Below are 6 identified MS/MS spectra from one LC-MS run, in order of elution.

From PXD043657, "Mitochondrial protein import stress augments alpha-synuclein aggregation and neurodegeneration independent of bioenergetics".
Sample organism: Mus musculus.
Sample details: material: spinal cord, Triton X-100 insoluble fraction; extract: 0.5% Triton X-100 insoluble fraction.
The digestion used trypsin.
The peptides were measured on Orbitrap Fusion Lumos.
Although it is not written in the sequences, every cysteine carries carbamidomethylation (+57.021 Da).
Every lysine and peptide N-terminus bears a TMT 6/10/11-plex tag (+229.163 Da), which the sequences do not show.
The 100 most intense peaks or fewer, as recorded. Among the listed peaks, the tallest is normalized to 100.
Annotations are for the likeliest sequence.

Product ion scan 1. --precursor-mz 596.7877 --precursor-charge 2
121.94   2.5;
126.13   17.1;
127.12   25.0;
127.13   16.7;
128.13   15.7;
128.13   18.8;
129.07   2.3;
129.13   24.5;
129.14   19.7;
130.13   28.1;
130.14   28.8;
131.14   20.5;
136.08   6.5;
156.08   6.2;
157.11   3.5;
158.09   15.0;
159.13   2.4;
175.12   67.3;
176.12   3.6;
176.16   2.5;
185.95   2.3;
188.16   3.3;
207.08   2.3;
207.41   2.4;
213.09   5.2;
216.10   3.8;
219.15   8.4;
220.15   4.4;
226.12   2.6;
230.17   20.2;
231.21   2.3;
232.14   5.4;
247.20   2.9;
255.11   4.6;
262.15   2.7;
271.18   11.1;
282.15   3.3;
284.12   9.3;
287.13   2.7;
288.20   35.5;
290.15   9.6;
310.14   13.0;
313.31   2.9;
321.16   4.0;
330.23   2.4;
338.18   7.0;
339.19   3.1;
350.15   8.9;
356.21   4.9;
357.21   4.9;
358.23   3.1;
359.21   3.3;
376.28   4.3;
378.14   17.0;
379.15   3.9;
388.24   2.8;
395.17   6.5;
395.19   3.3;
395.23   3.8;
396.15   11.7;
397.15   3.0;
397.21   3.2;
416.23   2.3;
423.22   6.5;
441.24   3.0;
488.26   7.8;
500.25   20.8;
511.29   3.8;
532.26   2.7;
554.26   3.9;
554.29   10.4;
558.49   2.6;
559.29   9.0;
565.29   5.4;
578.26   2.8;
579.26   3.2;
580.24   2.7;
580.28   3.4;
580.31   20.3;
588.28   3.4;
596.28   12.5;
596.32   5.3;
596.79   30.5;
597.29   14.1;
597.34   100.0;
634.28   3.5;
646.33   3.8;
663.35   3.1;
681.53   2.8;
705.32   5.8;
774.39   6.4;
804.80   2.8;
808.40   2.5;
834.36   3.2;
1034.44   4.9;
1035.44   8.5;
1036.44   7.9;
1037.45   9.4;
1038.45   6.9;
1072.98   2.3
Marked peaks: 175.12 y_1; 290.15 y_2; 634.28 y_5; 705.32 y_6; 834.36 y_7; 359.21 b_1; 488.26 b_2; 559.29 b_3; 646.33 b_4; 774.39 b_5; 157.11 y_1-H2O; 158.09 y_1-NH3; 596.79 precursor++; 287.13 internal ASQ; 230.17 cleaved tag; 126.13 tag reporter; 127.12 tag reporter; 127.13 tag reporter; 128.13 tag reporter; 128.13 tag reporter; 129.13 tag reporter; 129.14 tag reporter; 130.13 tag reporter; 130.14 tag reporter; 131.14 tag reporter; 176.12 y_1 isotope
Plausible peptides:
  EEASQEDR (99%)
Intensity explained: 44%
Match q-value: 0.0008
Residues the ladder does not order: none

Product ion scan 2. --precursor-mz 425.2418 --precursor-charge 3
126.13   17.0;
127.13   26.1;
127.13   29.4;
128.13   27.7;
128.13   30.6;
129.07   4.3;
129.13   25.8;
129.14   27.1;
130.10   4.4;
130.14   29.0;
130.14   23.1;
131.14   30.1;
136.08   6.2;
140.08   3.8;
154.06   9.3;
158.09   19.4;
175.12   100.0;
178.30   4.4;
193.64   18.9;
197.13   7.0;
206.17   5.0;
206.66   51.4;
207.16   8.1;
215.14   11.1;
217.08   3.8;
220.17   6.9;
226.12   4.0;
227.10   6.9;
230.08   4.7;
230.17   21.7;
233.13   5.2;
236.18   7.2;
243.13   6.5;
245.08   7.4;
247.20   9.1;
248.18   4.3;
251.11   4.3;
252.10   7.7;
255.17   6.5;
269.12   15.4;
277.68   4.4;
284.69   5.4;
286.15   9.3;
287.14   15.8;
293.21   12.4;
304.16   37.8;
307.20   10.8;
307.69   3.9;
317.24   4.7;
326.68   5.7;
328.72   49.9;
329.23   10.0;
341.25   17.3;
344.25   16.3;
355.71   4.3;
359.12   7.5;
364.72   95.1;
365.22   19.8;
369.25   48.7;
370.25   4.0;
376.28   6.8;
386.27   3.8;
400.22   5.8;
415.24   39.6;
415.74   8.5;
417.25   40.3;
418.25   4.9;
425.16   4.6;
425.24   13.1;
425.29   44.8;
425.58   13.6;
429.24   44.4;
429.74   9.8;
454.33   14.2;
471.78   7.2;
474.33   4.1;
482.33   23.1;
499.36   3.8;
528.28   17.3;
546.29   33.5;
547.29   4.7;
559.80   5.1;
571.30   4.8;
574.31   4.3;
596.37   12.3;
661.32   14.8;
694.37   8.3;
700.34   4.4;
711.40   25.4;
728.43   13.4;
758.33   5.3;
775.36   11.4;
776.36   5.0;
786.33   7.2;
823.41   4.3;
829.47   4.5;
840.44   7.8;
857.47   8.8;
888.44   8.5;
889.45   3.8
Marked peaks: 175.12 y_1; 304.16 y_2; 417.25 y_3; 546.29 y_4; 661.32 y_5; 775.36 y_6; 888.44 y_7; 386.27 b_1; 193.64 b_1++; 499.36 b_2; 307.20 b_3++; 728.43 b_4; 364.72 b_4++; 857.47 b_5; 429.24 b_5++; 158.09 y_1-NH3; 286.15 y_2-H2O; 287.14 y_2-NH3; 400.22 y_3-NH3; 528.28 y_4-H2O; 758.33 y_6-NH3; 482.33 b_2-NH3; 596.37 b_3-NH3; 711.40 b_4-NH3; 355.71 b_4-H2O++; 840.44 b_5-NH3; 829.47 a_5; 425.24 precursor+++; 215.14 internal EI-CO; 217.08 internal DE-CO; 230.08 internal ND; 243.13 internal EI; 245.08 internal DE; 359.12 internal NDE; 230.17 cleaved tag; 126.13 tag reporter; 127.13 tag reporter; 127.13 tag reporter; 128.13 tag reporter; 128.13 tag reporter; 129.13 tag reporter; 129.14 tag reporter; 130.14 tag reporter; 130.14 tag reporter; 131.14 tag reporter; 365.22 b_4++ isotope; 418.25 y_3 isotope; 425.58 precursor+++ isotope; 429.74 b_5++ isotope; 547.29 y_4 isotope; 776.36 y_6 isotope; 889.45 y_7 isotope
Plausible peptides:
  RINDEIER (99%)
Intensity explained: 65%
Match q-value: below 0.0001
Residues the ladder does not order: none

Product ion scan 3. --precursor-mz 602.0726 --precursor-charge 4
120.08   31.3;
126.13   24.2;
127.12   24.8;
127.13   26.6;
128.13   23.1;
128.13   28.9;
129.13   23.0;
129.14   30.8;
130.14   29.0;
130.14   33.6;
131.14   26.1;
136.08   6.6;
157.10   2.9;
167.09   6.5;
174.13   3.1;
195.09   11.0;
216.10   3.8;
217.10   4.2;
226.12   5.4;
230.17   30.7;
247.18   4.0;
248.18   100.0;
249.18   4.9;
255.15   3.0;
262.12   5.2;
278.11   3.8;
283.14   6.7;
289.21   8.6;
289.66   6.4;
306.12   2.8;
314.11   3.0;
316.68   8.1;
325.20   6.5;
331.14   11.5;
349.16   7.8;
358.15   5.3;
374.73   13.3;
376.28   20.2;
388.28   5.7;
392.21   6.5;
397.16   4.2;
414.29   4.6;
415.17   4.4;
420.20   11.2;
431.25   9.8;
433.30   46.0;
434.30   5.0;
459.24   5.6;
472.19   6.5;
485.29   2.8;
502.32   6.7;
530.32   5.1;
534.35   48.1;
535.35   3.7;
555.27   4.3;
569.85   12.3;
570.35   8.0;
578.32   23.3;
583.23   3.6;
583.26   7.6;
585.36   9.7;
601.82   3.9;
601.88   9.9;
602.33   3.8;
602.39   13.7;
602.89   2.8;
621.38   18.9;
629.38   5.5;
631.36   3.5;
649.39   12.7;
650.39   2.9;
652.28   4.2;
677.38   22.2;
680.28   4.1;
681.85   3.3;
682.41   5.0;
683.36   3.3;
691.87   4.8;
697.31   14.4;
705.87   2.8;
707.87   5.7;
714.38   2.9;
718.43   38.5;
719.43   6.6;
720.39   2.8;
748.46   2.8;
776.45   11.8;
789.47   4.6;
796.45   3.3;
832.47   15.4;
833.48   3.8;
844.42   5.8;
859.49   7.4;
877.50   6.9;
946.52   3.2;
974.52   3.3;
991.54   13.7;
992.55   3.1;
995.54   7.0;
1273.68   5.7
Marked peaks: 376.28 y_1; 433.30 y_2; 534.35 y_3; 621.38 y_4; 718.43 y_5; 832.47 y_6; 995.54 y_7; 707.87 y_11++; 578.32 b_3; 677.38 b_4; 776.45 b_5; 877.50 b_6; 991.54 b_7; 1273.68 b_10; 705.87 b_11++; 844.42 b_13++; 859.49 b_6-H2O; 974.52 b_7-NH3; 649.39 a_4; 748.46 a_5; 167.09 internal GH-CO; 195.09 internal GH; 216.10 internal TN; 226.12 internal PQ; 278.11 internal YN; 283.14 internal PQG; 358.15 internal GHY; 415.17 internal HYN; 420.20 internal PQGH; 472.19 internal GHYN; 583.26 internal PQGHY; 697.31 internal PQGHYN; 120.08 Imm-F; 136.08 Imm-Y; 230.17 cleaved tag; 126.13 tag reporter; 127.12 tag reporter; 127.13 tag reporter; 128.13 tag reporter; 128.13 tag reporter; 129.13 tag reporter; 129.14 tag reporter; 130.14 tag reporter; 130.14 tag reporter; 131.14 tag reporter; 434.30 y_2 isotope; 535.35 y_3 isotope; 650.39 a_4 isotope; 719.43 y_5 isotope; 833.48 y_6 isotope; 992.55 b_7 isotope
Plausible peptides:
  FNSVVTNPQGHYNPSTGK (99%)
Intensity explained: 68%
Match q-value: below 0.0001
Residues the ladder does not order: F1-S3, P8-G10

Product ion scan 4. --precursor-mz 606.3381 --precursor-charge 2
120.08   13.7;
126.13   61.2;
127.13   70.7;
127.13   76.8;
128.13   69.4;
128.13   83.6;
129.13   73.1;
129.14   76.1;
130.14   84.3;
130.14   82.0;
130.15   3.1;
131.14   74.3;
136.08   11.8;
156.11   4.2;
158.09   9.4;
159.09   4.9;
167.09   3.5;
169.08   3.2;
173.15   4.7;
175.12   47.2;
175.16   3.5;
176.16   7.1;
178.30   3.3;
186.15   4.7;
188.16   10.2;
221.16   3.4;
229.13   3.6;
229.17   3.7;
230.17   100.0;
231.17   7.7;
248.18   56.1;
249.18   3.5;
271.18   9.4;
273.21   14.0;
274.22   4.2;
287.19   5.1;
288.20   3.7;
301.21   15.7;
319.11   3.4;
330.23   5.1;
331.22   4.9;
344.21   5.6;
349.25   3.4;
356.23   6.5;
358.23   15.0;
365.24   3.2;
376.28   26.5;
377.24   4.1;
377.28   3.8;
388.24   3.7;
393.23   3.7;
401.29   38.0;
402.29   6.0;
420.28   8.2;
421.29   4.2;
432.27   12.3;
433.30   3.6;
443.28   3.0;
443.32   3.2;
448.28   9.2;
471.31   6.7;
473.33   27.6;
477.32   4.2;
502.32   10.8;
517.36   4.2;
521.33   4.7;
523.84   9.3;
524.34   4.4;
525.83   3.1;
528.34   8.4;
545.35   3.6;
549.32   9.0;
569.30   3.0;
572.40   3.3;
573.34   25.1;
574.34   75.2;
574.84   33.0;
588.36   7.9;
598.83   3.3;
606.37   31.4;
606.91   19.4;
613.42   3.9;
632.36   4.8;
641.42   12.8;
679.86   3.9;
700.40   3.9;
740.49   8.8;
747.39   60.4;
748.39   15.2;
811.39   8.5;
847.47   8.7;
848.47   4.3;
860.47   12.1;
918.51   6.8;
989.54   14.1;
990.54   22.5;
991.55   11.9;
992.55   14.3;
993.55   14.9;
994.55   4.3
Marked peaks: 175.12 y_1; 288.20 y_2; 401.29 y_3; 301.21 b_1; 448.28 b_2; 549.32 b_3; 811.39 b_5; 158.09 y_1-NH3; 271.18 y_2-NH3; 700.40 y_6-CH4SO; 847.47 y_7-CH4SO; 632.36 b_4-CH4SO; 747.39 b_5-CH4SO; 860.47 b_6-CH4SO; 273.21 a_1; 420.28 a_2; 521.33 a_3; 574.34 precursor-CH4SO++; 120.08 Imm-F; 230.17 cleaved tag; 126.13 tag reporter; 127.13 tag reporter; 127.13 tag reporter; 128.13 tag reporter; 128.13 tag reporter; 129.13 tag reporter; 129.14 tag reporter; 130.14 tag reporter; 130.14 tag reporter; 130.15 tag reporter; 131.14 tag reporter; 231.17 cleaved tag isotope; 402.29 y_3 isotope; 421.29 a_2 isotope; 574.84 precursor-CH4SO++ isotope; 748.39 b_5-CH4SO isotope; 848.47 y_7-CH4SO isotope
Plausible peptides:
  AFTM[Oxidation]DILR (99%)
Intensity explained: 70%
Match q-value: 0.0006
Residues the ladder does not order: M4-D5

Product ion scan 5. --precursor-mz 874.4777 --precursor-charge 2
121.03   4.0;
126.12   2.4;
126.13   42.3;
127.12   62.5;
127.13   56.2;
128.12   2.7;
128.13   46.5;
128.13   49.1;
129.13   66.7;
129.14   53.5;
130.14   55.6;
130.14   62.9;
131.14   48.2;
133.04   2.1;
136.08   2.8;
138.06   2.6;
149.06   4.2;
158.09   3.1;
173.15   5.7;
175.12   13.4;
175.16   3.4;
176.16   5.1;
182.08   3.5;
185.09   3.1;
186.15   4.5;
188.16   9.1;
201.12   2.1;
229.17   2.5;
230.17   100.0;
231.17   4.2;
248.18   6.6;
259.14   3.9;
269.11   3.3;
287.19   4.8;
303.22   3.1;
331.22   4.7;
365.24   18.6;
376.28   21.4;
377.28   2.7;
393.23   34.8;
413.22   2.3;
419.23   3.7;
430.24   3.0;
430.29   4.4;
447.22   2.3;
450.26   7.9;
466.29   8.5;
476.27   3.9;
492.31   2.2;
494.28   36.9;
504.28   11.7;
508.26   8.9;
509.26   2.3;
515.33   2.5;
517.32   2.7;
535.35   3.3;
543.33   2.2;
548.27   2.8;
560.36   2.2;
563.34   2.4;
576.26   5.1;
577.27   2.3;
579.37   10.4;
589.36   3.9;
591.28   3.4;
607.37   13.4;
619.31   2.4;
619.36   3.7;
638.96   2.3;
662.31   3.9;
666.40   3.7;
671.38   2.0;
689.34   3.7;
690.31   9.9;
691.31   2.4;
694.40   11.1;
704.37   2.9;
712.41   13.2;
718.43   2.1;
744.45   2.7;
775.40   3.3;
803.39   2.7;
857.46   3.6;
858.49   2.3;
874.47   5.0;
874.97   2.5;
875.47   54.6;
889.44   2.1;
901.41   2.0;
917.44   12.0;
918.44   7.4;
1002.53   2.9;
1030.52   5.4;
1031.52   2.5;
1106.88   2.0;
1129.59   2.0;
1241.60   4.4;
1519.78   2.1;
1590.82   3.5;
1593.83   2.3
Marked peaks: 376.28 y_1; 619.36 y_3; 718.43 y_4; 287.19 b_1; 447.22 b_2; 576.26 b_3; 690.31 b_4; 803.39 b_5; 917.44 b_6; 1030.52 b_7; 1129.59 b_8; 419.23 a_2; 548.27 a_3; 662.31 a_4; 775.40 a_5; 889.44 a_6; 1002.53 a_7; 874.47 precursor++; 133.04 Imm-C(cam); 230.17 cleaved tag; 126.12 tag reporter; 126.13 tag reporter; 127.12 tag reporter; 127.13 tag reporter; 128.12 tag reporter; 128.13 tag reporter; 128.13 tag reporter; 129.13 tag reporter; 129.14 tag reporter; 130.14 tag reporter; 130.14 tag reporter; 131.14 tag reporter; 231.17 cleaved tag isotope; 377.28 y_1 isotope; 577.27 b_3 isotope; 691.31 b_4 isotope; 874.97 precursor++ isotope; 918.44 b_6 isotope; 1031.52 b_7 isotope
Plausible peptides:
  GCENLNLVQDK (90%)
Intensity explained: 66%
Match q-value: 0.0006
Residues the ladder does not order: Q9-D10

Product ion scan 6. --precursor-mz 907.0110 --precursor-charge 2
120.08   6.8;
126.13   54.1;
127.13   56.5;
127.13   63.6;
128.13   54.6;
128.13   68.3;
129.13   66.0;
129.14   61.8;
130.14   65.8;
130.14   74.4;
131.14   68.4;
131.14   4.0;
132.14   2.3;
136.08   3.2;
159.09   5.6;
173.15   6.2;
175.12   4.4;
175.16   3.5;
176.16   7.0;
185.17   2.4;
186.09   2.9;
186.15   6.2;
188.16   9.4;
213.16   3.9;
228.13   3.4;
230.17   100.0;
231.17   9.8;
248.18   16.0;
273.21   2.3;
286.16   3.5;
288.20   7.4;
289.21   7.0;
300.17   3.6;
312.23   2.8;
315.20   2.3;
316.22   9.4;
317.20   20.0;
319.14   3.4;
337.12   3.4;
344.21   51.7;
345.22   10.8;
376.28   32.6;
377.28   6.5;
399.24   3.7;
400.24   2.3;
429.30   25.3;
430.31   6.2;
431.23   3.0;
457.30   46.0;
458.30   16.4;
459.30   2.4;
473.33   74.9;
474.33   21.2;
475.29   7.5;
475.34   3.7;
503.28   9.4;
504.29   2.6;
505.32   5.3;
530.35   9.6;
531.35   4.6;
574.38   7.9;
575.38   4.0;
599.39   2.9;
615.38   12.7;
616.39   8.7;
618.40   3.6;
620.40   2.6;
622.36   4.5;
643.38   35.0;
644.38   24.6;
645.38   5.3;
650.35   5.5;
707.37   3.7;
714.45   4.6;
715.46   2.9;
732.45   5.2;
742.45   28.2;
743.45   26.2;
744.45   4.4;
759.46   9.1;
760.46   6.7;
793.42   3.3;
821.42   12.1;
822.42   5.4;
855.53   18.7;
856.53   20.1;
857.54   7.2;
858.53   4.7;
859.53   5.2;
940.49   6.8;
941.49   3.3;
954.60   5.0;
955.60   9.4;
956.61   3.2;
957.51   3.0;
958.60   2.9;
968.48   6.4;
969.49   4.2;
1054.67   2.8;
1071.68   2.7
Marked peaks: 376.28 y_1; 505.32 y_2; 618.40 y_3; 732.45 y_4; 317.20 b_1; 503.28 b_2; 650.35 b_3; 707.37 b_4; 821.42 b_5; 968.48 b_6; 475.29 a_2; 622.36 a_3; 793.42 a_5; 940.49 a_6; 120.08 Imm-F; 159.09 Imm-W; 230.17 cleaved tag; 126.13 tag reporter; 127.13 tag reporter; 127.13 tag reporter; 128.13 tag reporter; 128.13 tag reporter; 129.13 tag reporter; 129.14 tag reporter; 130.14 tag reporter; 130.14 tag reporter; 131.14 tag reporter; 131.14 tag reporter; 132.14 tag reporter isotope; 231.17 cleaved tag isotope; 377.28 y_1 isotope; 504.29 b_2 isotope; 822.42 b_5 isotope; 941.49 a_6 isotope; 969.49 b_6 isotope
Plausible peptides:
  SWFGNFINLEK (99%)
Intensity explained: 58%
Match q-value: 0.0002
Residues the ladder does not order: none